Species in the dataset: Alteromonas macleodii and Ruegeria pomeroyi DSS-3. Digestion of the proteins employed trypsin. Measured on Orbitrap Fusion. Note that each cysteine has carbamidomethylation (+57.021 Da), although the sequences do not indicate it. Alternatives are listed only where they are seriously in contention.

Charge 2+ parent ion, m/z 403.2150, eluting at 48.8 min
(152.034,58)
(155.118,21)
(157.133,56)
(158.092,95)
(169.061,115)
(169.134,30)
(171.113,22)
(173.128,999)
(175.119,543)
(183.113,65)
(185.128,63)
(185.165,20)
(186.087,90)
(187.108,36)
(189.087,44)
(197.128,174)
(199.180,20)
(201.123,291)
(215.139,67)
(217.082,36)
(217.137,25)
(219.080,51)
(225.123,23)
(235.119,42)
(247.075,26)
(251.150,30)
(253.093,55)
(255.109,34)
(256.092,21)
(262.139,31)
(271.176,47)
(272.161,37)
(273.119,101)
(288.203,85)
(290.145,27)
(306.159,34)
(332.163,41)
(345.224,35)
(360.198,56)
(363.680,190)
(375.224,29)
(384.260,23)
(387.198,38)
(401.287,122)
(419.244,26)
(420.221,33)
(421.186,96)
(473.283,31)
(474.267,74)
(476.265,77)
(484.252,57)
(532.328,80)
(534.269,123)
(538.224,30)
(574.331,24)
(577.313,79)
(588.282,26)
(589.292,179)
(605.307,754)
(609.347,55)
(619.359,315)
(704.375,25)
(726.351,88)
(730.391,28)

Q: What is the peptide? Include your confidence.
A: TVALMDR (0.99)

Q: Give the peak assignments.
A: {"int(AL-CO)": 157.133, "y1-NH3": 158.092, "int(VA)": 171.113, "a2": 173.128, "y1": 175.119, "b2-H2O": 183.113, "int(AL)": 185.128, "b2": 201.123, "int(MD-CO)": 219.080, "int(MD)": 247.075, "b3": 272.161, "y2-NH3": 273.119, "y2": 290.145, "y3": 421.186, "y4": 534.269, "y5-NH3": 588.282, "y5": 605.307, "y6": 704.375}
Probable second peptide in the scan: DVDHAVTLANR, charge 3, m/z 404.21; its peaks: y3 360.198, y4 473.283, b5 538.224, y5 574.331